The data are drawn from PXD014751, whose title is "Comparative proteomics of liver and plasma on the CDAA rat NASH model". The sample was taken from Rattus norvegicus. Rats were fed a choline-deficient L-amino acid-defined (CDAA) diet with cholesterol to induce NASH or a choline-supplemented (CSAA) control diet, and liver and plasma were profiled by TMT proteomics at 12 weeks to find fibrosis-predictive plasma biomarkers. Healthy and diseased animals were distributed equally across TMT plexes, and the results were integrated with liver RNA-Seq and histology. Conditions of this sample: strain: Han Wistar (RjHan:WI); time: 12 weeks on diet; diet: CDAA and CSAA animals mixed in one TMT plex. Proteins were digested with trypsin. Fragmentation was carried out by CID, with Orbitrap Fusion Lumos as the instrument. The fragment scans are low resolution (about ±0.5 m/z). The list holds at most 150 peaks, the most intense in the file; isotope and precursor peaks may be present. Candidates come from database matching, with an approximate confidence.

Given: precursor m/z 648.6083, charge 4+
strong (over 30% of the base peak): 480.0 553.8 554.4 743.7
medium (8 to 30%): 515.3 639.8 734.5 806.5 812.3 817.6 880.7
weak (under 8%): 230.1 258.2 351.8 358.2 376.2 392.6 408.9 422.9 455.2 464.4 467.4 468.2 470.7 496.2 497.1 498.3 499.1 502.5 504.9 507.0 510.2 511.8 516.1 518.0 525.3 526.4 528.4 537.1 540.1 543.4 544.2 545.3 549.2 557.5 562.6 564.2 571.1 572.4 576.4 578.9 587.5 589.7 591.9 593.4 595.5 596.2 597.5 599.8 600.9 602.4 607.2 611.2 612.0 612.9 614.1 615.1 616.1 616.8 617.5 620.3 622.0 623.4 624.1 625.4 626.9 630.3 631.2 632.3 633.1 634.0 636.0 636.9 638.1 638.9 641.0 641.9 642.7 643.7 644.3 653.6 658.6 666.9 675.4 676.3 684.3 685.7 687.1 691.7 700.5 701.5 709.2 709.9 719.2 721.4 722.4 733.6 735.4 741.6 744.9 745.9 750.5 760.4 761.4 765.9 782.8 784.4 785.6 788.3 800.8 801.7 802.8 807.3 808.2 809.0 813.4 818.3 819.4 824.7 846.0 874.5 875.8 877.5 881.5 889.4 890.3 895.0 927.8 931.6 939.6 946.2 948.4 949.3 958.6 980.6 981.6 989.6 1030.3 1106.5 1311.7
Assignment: [+229.1629]-QK[+229.1629]EFDPTITDGSLSVPSRR
Conf.: confident, 99%
Modified residues: a TMT 6/10/11-plex tag on the N-terminus and a TMT 6/10/11-plex tag on K2
Precursor error: -3.1 ppm
Explained intensity: 43%
Backbone bonds with an ion: 9 of 18
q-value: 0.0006
Organism: Rattus norvegicus
Neutral mass: 2590.404 Da
Order taken from the database: K2-E3, F4-D5, P6-D10, S14-V15, P16-R18
Fragment annotation: b1 358.2, y9++ 480.0, y4 515.3, y4 isotope 516.1, b5++ 553.8, y6 701.5, y14-H2O++ 734.5, y14++ 743.7, b18+++ 806.5, b10++ 817.6, b11++ 846.0, y16++ 874.5, b12-H2O++ 880.7, b12++ 889.4